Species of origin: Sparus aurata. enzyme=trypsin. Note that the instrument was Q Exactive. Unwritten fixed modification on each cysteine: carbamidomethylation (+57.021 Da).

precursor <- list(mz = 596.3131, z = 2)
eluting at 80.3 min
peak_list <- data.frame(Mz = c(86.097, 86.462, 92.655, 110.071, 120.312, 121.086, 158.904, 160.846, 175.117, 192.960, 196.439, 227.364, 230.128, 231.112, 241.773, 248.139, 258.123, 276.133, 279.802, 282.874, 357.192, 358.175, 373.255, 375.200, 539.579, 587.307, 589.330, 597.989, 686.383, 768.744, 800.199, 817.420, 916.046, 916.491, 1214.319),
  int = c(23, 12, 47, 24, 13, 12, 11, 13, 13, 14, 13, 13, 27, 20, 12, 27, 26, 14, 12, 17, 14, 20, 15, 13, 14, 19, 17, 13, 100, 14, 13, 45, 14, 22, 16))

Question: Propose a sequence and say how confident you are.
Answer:
1. QFVMPTDVVR, very high

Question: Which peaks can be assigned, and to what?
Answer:
175.117 y1
248.139 a2
258.123 b2-H2O
276.133 b2
357.192 b3-H2O
358.175 b3-NH3
373.255 y3
375.200 b3
587.307 precursor-H2O^2
589.330 y5
686.383 y6
817.420 y7
916.491 y8

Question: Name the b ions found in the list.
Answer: b2 and b3.